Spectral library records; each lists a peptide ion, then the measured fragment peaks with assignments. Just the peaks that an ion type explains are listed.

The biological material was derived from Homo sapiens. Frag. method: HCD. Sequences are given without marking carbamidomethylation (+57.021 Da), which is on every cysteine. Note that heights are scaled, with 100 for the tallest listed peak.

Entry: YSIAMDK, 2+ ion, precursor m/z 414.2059
664.339; 49 "y6"
646.331; 2 "y6-H2O"
577.307; 32 "y5"
464.221; 40 "y4"
431.201; 2 "int IAMD"
393.183; 21 "y3"
346.178; 2 "b3-H2O"
318.115; 4 "int AMD"
272.162; 8 "int SIA"
262.142; 24 "y2"
254.151; 1 "int SIA-H2O"
251.105; 10 "b2"
244.131; 5 "y2-H2O"
233.095; 1 "b2-H2O"
223.110; 28 "a2"
203.087; 1 "int AM"
201.125; 8 "int SI"
185.130; 6 "int IA"
175.090; 4 "int AM-CO"
173.130; 8 "int SI-CO"
147.114; 10 "y1"
136.077; 100 "immonium Y"
130.087; 4 "y1-NH3"
129.103; 6 "y1-H2O"
Conf.: confident, 99%

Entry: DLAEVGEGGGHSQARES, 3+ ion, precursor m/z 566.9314
1171.504; 7 "y12"
985.449; 15 "y10"
928.420; 7 "y9"
814.381; 27 "y7"
735.834; 31 "y15++"
700.312; 17 "y14++"
691.313; 11 "y14-H2O++"
677.319; 26 "y6"
635.792; 64 "y13++"
626.792; 9 "y13-H2O++"
590.292; 7 "y5"
586.258; 76 "y12++"
577.254; 14 "y12-H2O++"
557.746; 12 "y11++"
548.741; 8 "y11-H2O++"
493.227; 29 "y10++"
462.229; 8 "y4"
429.198; 8 "b4"
398.689; 8 "y7-H2O++"
300.155; 22 "b3"
229.118; 63 "b2"
201.123; 100 "a2"
110.072; 8 "immonium H"
106.049; 16 "y1"
102.055; 11 "immonium E"
101.071; 10 "immonium Q"
Conf.: fairly confident, 90%

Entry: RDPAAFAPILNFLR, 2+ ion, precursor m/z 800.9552
1445.807; 8 "y13 iso1"
1444.802; 8 "y13"
1426.793; 11 "b13"
1398.799; 6 "a13"
1329.777; 81 "y12"
1313.715; 5 "b12"
1285.716; 2 "a12"
1166.654; 8 "b11"
1161.695; 5 "y10"
1090.655; 8 "y9"
1052.600; 5 "b10"
943.574; 7 "y8"
939.513; 8 "b9"
911.517; 3 "a9"
872.541; 12 "y7"
855.514; 3 "y7-NH3"
792.444; 56 "precursor-NH3++"
791.956; 7 "precursor-H2O++"
729.374; 16 "b7"
712.348; 3 "b7-NH3"
701.375; 3 "a7"
662.398; 1 "y5"
658.336; 5 "b6"
657.358; 5 "b12++"
645.380; 1 "y5-NH3"
584.325; 1 "b11++ iso1"
583.827; 1 "b11++"
549.316; 1 "y4"
532.293; 4 "y4-NH3"
526.802; 2 "b10++"
511.267; 4 "b5"
440.233; 2 "b4"
438.274; 3 "int PILN"
435.274; 1 "y3"
418.248; 2 "y3-NH3"
413.717; 3 "b8++"
375.205; 2 "int LNF"
365.192; 2 "b7++"
288.205; 1 "y2"
272.137; 100 "b2"
271.179; 4 "y2-NH3"
255.111; 13 "b2-NH3"
213.089; 7 "int DP"
175.120; 23 "y1"
158.094; 2 "y1-NH3"
157.110; 10 "y1-H2O"
120.082; 6 "immonium F"
112.088; 4 "immonium R-NH3"
Conf.: confident, 99%